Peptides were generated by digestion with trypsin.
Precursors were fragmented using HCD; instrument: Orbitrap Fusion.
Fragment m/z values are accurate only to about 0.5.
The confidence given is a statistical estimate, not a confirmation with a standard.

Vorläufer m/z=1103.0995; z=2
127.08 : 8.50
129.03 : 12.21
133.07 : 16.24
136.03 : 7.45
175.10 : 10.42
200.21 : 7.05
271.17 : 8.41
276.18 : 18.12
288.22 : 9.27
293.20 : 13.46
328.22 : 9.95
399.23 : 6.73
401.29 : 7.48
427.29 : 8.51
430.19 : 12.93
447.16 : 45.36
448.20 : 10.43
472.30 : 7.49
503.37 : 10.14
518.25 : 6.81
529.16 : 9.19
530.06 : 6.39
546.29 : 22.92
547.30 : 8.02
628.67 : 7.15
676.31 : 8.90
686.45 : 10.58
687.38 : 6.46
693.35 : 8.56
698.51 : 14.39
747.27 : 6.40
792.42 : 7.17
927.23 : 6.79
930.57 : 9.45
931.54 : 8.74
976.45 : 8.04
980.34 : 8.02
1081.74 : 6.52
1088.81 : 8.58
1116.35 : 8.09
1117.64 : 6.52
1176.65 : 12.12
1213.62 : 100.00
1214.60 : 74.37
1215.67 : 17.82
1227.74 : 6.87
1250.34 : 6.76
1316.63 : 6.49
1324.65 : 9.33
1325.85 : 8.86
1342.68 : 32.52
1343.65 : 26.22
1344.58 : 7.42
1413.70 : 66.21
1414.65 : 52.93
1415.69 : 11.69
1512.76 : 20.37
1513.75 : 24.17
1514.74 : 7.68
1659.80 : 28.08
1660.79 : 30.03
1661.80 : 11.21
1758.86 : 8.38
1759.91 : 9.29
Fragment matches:
175.10,y1
271.17,y2-NH3
276.18,b2
288.22,y2
401.29,y3
430.19,b3-NH3
447.16,b3
448.20,b3 13C
472.30,y4
518.25,a4
529.16,b4-NH3
546.29,b4
547.30,b4 13C
676.31,b5-NH3
686.45,y6
693.35,b5
698.51,y13-H2O++
792.42,b6
930.57,y8
1176.65,b10
1213.62,y11
1214.60,y11 13C
1324.65,y12-H2O
1342.68,y12
1343.65,y12 13C
1413.70,y13
1414.65,y13 13C
1512.76,y14
1659.80,y15
1660.79,y15 13C
1758.86,y16
1759.91,y16 13C
Possible identities:
1. FQK[Carbamyl]VFVAEPSVEDTIAILR (confidence 0.90)
PTMs: carbamylation on K3
Formula: C101H161N25O30
Calculated mass: 2204.1841 Da
Precursor error: +0.1 ppm
Explained intensity: 70%
Bonds covered: 14 of 18
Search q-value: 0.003
Observed mass: 2204.184 Da
Order not shown by the fragments: F1-Q2, P9-S10, E12-D13, T14-I15